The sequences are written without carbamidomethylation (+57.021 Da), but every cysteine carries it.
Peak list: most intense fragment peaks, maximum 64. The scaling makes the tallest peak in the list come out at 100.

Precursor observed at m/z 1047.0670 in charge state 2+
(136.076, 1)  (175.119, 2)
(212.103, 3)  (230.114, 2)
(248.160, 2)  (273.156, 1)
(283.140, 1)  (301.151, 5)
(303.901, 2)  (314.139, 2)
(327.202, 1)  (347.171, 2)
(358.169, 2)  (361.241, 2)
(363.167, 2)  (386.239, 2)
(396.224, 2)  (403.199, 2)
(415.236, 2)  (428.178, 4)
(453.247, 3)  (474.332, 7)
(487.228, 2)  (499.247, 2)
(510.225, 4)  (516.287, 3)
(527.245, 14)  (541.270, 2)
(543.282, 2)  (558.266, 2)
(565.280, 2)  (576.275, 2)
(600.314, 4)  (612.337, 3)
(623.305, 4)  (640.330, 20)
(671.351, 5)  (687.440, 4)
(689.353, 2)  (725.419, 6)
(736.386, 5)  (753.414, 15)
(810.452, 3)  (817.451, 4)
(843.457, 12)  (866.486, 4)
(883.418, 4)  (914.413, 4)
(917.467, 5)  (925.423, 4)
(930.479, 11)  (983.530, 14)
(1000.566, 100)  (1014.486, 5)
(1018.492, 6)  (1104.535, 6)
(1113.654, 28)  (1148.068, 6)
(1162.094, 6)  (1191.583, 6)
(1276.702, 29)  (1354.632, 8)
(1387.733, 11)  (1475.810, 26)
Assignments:
  136.076 immonium Y
  212.103 b3-18
  230.114 b3
  248.160 y2
  273.156 a4
  283.140 b4-18
  301.151 b4
  327.202 internal NVL
  347.171 internal FAQ
  361.241 y3
  363.167 internal AQY
  396.224 b5-18
  428.178 internal PSEN
  453.247 b6-18
  474.332 y4
  527.245 internal PSENV
  600.314 b7-18
  640.330 internal PSENVL
  671.351 b8-18
  687.440 y6
  689.353 b8
  983.530 y9-17
  1000.566 y9
  1113.654 y10
  1276.702 y11
  1387.733 y12-17
  1475.810 y13
Leading candidate: GTAALGFAQYLPSENVLITK
Reliability: 99%
Mods: none
Monoisotopic mass: 2092.1205 Da
Backbone bonds with an ion: 11 of 19
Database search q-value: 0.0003
From protein: Peptidase M41 domain-containing protein (PPAR00522_LOCUS12544, A0A7S0V718)
Precursor neutral mass: 2092.119 Da

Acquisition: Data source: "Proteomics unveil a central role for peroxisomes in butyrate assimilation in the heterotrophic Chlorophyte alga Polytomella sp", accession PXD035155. Species: Polytomella sp. SAG 198.80. Digest: trypsin. These spectra were measured on Q Exactive HF.